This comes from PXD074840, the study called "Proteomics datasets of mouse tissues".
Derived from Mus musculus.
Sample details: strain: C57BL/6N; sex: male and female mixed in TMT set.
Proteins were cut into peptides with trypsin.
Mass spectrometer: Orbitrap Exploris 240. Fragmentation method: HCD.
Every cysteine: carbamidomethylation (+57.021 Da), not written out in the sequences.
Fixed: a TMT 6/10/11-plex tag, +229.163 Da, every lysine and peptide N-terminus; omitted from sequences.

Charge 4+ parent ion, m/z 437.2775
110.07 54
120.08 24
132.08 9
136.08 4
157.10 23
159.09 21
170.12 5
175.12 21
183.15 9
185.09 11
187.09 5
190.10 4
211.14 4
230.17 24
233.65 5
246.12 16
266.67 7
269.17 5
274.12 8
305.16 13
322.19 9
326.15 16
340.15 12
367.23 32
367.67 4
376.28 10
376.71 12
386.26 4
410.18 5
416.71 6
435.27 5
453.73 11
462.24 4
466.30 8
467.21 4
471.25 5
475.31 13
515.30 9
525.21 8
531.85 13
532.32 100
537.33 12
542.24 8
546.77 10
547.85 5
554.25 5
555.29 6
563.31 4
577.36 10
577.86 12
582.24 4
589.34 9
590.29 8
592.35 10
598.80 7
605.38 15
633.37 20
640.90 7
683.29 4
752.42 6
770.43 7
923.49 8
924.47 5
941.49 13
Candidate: HVAFLKSEK
How sure: very strong
Modifications: only the fixed ones; Chemical formula: C73[13C]12H139N16[15N]3O19; Intensity explained: 31%; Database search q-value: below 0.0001; Protein: N-acyl-aromatic-L-amino acid amidohydrolase (carboxylate-forming) (Acy3, Q91XE4); Protein positions: 291-299; Taxon: Mus musculus; Measured neutral mass: 1745.081 Da; Order not shown by the fragments: S7-E8
Marked peaks:
- 110.07: H immonium
- 120.08: F immonium
- 230.17: intact tag
- 233.65: b2++
- 269.17: b3++
- 367.23: b1
- 376.28: y1
- 466.30: b2
- 475.31: y4++
- 531.85: y5++
- 537.33: b3
- 592.35: y3
- 605.38: y6++
- 640.90: y7++